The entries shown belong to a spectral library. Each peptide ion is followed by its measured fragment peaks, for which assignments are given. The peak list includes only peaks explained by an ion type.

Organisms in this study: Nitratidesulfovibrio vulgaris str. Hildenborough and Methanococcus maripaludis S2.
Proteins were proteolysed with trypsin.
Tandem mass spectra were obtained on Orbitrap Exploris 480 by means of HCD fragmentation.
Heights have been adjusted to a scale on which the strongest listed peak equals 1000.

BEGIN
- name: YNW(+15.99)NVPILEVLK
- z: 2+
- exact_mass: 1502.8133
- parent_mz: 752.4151
#mz	rel_int	ion
811.532	1000	y7
136.076	348	imm(Y)
129.103	279	y1-H2O
317.125	234	internal-NW(+15.99)
1024.647	220	y9
552.340	167	internal-PILEV
910.602	156	y8
453.270	151	internal-PILE
604.857	141	y10-H2O++
1226.715	115	y10
577.205	100	b4-NH3
147.114	98	y1
601.395	89	y5
278.115	87	b2
693.307	87	b5
102.056	78	imm(E)
260.199	76	y2
359.267	76	y3
676.274	72	b5-NH3
480.191	71	b3
416.195	64	internal-W(+15.99)NV
431.167	64	internal-NW(+15.99)N
594.231	58	b4
243.135	56	internal-LE
488.311	54	y4
END
Conf.: highly likely, 90%

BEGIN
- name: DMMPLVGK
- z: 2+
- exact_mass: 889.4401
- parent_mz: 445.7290
#mz	rel_int	ion
513.340	1000	y5
219.080	905	a2
644.381	535	y6
247.075	476	b2
303.203	331	y3
104.053	305	imm(M)
211.144	216	internal-PL
204.135	176	y2
310.213	135	internal-PLV
342.185	110	internal-MPL
416.288	92	y4
183.149	86	internal-PL-CO
441.255	84	internal-MPLV
129.102	69	y1-H2O
257.173	64	y5++
147.113	51	y1
229.064	47	b2-H2O
367.235	41	internal-PLVG
322.693	33	y6++
186.124	23	y2-H2O
130.086	23	y1-NH3
END
Conf.: almost certain, 99%

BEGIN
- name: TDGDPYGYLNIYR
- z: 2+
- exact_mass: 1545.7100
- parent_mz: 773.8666
#mz	rel_int	ion
1158.597	1000	y9
898.481	709	y7
579.802	447	y9++
1061.544	349	y8
217.082	271	b2
389.131	240	b4
678.396	238	y5
233.129	171	internal-PY-CO
841.461	164	y6
565.311	133	y4
189.087	103	a2
274.104	98	b3
338.184	95	y2
1330.649	91	y11
261.124	80	internal-PY
371.119	80	b4-H2O
175.119	64	y1
136.076	63	imm(Y)
288.084	60	internal-DGD
318.145	50	internal-PYG
649.250	40	b6
451.266	40	y3
1273.620	38	y10
486.186	34	b5
1141.568	33	y9-NH3
256.094	29	b3-H2O
481.209	29	internal-PYGY
END
Conf.: almost certain, 99%

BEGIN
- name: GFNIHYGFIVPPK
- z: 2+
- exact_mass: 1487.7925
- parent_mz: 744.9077
#mz	rel_int	ion
341.219	1000	y3
129.102	606	y1-H2O
1148.590	374	b10
1049.521	302	b9
120.081	287	imm(F)
244.167	237	y2
936.437	210	b8
136.076	202	imm(Y)
569.282	154	b5
147.113	152	y1
732.352	147	b6
1057.586	131	y9
END
Conf.: almost certain, 99%